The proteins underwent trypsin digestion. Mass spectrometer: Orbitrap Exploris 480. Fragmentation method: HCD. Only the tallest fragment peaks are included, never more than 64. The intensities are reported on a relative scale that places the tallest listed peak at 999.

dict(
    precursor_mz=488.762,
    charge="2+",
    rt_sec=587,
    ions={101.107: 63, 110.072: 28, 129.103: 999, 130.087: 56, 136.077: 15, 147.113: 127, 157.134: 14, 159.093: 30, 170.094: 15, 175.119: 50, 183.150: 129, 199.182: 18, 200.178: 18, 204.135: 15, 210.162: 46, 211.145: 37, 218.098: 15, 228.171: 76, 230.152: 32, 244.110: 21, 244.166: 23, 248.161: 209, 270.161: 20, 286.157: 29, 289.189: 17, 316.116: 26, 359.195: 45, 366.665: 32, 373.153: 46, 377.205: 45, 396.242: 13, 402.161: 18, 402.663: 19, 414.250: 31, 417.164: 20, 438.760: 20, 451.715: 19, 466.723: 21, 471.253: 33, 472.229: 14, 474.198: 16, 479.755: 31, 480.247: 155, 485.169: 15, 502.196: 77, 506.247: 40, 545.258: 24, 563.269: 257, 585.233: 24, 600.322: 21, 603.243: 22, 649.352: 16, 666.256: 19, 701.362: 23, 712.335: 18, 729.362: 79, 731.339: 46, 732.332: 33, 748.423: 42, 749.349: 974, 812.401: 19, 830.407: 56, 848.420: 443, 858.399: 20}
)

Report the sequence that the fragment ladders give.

The precursor, m/z 488.762 with charge state 2+, has neutral mass 975.509 Da.

Starting from water plus a proton (19.018), the y series reads from the C-terminus:
y1 147.113: +128.095 = K
y2 248.161: +101.048 = T
y3 377.205: +129.044 = E
y4 506.247: +129.042 = E
y5 563.269: +57.022 = G
y6 749.349: +186.080 = W
y7 848.420: +99.071 = V
The last y ion falls 128.10 short of MH+, which corresponds to K

b-ion series, N-terminus onward, starting at 1.007 (a proton):
b2 228.171: +227.164 = possibly K + V
b3 414.250: +186.079 = W
b? 600.322: +186.072 = possibly W, or A + D, or E + G
b? 729.362: +129.040 = E
b? 830.407: +101.045 = T
The whole peptide (MH+ - H2O) lies 128.10 above the last b ion, matching K

The assignment is KVWGEETK, and calculation gives its mass as 975.503 Da.

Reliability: 0.99
Marked peaks: 101.107 = a1 | 129.103 = y1-H2O | 130.087 = y1-NH3 | 147.113 = y1 | 159.093 = W immonium | 200.178 = a2 | 210.162 = b2-H2O | 211.145 = b2-NH3 | 228.171 = b2 | 230.152 = y2-H2O | 244.110 = internal-WG | 248.161 = y2 | 286.157 = internal-VW | 316.116 = internal-GEE | 359.195 = y3-H2O | 366.665 = y6-NH3++ | 373.153 = internal-WGE | 377.205 = y3 | 396.242 = b3-H2O | 414.250 = b3 | 417.164 = internal-GEET | 479.755 = p-H2O++ | 480.247 = p-NH3++ | 502.196 = internal-WGEE | 506.247 = y4 | 545.258 = y5-H2O | 563.269 = y5 | 600.322 = b5 | 701.362 = a6 | 712.335 = b6-NH3 | 729.362 = b6 | 731.339 = y6-H2O | 749.349 = y6 | 812.401 = b7-H2O | 830.407 = b7 | 848.420 = y7